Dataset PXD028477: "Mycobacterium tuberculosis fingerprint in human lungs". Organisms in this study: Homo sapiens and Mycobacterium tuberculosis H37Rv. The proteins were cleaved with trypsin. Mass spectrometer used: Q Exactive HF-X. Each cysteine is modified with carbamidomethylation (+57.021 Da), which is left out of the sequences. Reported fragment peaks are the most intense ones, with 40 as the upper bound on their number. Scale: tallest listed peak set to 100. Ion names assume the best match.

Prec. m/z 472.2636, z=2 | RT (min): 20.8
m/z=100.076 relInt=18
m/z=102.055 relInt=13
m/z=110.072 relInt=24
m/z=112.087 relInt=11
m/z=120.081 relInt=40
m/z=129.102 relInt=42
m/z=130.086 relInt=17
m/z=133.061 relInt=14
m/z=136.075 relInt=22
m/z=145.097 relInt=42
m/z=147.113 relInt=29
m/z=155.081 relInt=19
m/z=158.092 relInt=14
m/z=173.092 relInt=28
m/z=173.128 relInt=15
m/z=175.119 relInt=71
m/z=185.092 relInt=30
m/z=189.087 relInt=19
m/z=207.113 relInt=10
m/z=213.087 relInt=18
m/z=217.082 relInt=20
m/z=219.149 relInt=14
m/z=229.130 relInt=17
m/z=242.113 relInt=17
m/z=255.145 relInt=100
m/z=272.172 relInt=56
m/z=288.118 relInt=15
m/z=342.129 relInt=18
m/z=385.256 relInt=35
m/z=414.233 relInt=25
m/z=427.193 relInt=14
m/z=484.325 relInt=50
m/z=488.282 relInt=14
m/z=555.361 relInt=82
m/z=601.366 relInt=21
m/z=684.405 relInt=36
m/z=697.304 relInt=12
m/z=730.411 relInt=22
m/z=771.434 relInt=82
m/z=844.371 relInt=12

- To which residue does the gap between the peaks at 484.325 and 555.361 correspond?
  The distance between the peaks is 71.036, which fits the residue mass of alanine (A), 71.037.

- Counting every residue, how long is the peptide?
  9 residues.

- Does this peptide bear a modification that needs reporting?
  None to report.

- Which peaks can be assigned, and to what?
  175.119 -> y1, 272.172 -> y2, 385.256 -> y3, 484.325 -> y4, 555.361 -> y5, 684.405 -> y6, 771.434 -> y7, 173.092 -> b2, 158.092 -> y1-NH3, 255.145 -> y2-NH3, 155.081 -> b2-H2O, 242.113 -> b3-H2O, 145.097 -> a2, 189.087 -> internal TS, 217.082 -> internal SE, 288.118 -> internal SEA, 102.055 -> imm E, 112.087 -> imm R-NH3

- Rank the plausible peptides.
  ATSEAVLPR, secure

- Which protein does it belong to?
  Phosphoribosylformylglycinamidine synthase subunit PurL (purL, P9WHL7, Mycobacterium tuberculosis), residues 755 to 763.

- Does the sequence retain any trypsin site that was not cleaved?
  No site was missed.

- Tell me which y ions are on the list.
  y1, y2, y3, y4, y5, y6 and y7.

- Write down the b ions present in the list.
  b2.